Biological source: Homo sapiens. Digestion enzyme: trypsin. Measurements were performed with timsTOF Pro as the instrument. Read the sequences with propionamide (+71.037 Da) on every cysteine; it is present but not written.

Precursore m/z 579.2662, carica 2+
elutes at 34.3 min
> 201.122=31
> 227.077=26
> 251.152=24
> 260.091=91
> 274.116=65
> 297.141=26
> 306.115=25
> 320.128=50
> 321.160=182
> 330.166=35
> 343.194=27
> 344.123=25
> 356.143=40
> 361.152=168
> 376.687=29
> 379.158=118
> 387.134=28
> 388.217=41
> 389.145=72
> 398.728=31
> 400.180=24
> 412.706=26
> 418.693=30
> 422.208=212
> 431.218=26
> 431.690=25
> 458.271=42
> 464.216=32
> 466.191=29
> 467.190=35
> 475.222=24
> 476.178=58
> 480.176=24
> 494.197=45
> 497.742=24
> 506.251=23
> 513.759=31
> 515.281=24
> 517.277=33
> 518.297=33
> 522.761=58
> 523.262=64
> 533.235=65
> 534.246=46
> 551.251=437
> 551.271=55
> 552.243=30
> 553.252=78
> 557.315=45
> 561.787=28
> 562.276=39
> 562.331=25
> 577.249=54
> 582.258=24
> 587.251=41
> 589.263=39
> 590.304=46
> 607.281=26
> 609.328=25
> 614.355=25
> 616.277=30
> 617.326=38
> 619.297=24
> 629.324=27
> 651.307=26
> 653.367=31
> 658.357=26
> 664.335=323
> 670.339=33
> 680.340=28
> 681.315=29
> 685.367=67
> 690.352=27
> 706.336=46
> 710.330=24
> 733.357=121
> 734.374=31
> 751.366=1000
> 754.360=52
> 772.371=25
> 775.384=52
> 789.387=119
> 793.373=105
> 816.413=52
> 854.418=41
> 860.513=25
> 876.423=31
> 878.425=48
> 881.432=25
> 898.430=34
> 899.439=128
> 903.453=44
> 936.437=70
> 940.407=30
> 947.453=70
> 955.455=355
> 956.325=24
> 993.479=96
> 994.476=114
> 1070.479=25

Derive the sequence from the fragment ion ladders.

The precursor sits at m/z 579.2662 with charge 2+, so the neutral mass is 1156.518 Da.

Reading from the C-terminal end, the y series starts at water plus a proton (19.018):
y2 321.160: +302.142 = a gap that fits C(+71.04) + K (order open)
y3 422.208: +101.048 = T
y4 551.251: +129.043 = E
y5 664.335: +113.084 = L/I
y6 751.366: +87.031 = S
y7 898.430: +147.064 = F
y8 955.455: +57.025 = G
y9 1070.479: +115.024 = D
Final y -> MH+: 87.05 = S

We read the b series from the N-terminus, starting from a proton (1.007):
b 260.091: +259.084 = a gap that fits M + Q (order open)
b 494.197: +234.106 = a gap that fits A + Y, or F + S, or H + P (order open)
b 607.281: +113.084 = L/I

From these steps alone: SDGFSLET[302.142]. Mass does not tell L from I, so L stands for either.

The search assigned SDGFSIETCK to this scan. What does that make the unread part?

Gap 302.142 -> C[Propionamide]K (302.141)
Whole peptide: calculated 1156.507 Da, measured 1156.518.

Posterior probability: 99%
Peak identities: y6 (751.366), y4 (551.251), y8 (955.455), y5 (664.335), y3 (422.208), y2 (321.160), y6-H2O (733.357), b3 (260.091), b4-H2O (389.145), y4-H2O (533.235), b5-H2O (476.178), internal DGF (320.128), b5 (494.197), b6-H2O (589.263), internal SIE (330.166), y7 (898.430), internal SI (201.122), a5 (466.191), internal SIET (431.218), b6 (607.281), y9 (1070.479)